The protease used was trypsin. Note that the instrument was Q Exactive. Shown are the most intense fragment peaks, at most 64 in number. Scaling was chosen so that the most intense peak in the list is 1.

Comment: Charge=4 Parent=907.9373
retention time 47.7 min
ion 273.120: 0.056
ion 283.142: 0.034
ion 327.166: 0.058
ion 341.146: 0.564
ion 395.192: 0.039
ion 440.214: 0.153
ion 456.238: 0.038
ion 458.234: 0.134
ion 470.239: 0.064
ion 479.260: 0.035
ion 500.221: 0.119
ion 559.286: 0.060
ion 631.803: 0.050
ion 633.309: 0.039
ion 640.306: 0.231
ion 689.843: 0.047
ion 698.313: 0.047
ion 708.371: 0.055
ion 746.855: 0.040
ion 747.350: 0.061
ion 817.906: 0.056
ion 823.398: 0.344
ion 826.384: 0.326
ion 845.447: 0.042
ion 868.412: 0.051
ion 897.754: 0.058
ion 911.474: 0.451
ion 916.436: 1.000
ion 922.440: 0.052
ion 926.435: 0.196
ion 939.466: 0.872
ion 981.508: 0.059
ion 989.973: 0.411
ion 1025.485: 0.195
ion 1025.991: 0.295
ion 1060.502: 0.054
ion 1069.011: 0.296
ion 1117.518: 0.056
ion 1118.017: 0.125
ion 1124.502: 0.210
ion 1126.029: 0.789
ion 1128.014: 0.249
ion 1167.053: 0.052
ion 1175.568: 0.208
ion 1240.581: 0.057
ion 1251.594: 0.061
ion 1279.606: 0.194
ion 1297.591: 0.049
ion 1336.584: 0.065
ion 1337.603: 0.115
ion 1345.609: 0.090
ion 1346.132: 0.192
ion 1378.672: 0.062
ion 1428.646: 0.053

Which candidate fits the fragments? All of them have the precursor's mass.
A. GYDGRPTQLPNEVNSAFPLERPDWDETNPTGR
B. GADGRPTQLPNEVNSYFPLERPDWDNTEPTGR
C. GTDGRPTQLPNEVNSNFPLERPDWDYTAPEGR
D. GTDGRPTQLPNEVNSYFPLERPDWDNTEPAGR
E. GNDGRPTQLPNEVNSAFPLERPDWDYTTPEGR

GNDGRPTQLPNEVNSAFPLERPDWDYTTPEGR, option E. Match counts for b and y ions: 1 for A, 1 for B, 1 for C, 0 for D and 23 for E.

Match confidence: 99%
Fragment annotation:
* 916.436 = y15^2+
* 939.466 = b9
* 1126.029 = y19^2+
* 341.146 = b7-NH3^2+
* 911.474 = a9
* 989.973 = y16^2+
* 823.398 = y7
* 826.384 = b8
* 1069.011 = b20^2+
* 1025.991 = y17^2+ iso1
* 640.306 = b12^2+
* 1124.502 = y9
* 1175.568 = y20^2+
* 1025.485 = y17^2+
* 1279.606 = b12
* 1346.132 = b24^2+
* 440.214 = int(PNEV)
* 458.234 = y4
* 1118.017 = y19-NH3^2+ iso1
* 500.221 = b5
* 1345.609 = y23^2+
* 1336.584 = y11
* 470.239 = b9^2+
* 1378.672 = b13
* 559.286 = y5
* 327.166 = int(PTQ)
* 273.120 = int(NSA)
* 1117.518 = y19-NH3^2+
* 708.371 = int(PLERPD)
* 1060.502 = b20-NH3^2+
* 1167.053 = y20-NH3^2+
* 922.440 = b9-NH3
* 631.803 = b12-NH3^2+
* 698.313 = b7
* 689.843 = b13^2+
* 746.855 = b14^2+